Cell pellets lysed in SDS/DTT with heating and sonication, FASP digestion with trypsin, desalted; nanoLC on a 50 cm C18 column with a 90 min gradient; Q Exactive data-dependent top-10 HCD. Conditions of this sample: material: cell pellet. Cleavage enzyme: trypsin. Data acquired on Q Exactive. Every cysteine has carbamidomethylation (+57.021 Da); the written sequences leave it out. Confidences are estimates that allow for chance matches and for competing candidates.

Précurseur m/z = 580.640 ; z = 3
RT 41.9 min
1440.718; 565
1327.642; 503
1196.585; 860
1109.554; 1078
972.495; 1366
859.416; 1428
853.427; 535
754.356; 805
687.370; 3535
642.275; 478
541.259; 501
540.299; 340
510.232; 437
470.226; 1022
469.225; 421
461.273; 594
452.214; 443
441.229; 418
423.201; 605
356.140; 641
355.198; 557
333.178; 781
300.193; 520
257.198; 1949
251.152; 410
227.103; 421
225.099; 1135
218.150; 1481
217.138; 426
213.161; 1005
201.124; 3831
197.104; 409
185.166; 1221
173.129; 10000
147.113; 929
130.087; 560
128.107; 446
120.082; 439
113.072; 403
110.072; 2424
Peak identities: 147.11: y1; 218.15: y2; 333.18: y3; 461.27: y4; 687.37: y6; 859.42: y8; 972.50: y9; 1109.55: y10; 1196.59: y11; 1327.64: y12; 1440.72: y13; 201.12: b2; 300.19: b3; 130.09: y1-NH3; 173.13: a2; 185.17: int. LV-CO; 197.10: int. SH-CO; 213.16: int. LV; 225.10: int. SH; 227.10: int. PE; 251.15: int. HL; 355.20: int. PEK; 356.14: int. MSH; 423.20: int. HLGD; 469.23: int. LMSH; 470.23: int. DPEK; 110.07: immonium H
Ranking:
1. SLVLMSHLGDPEKDAK | secure
Modified residues: none
Monoisotopic mass: 1738.8924 Da
Explained intensity: 83%
Bond coverage: 12 of 15
Observed mass: 1738.898 Da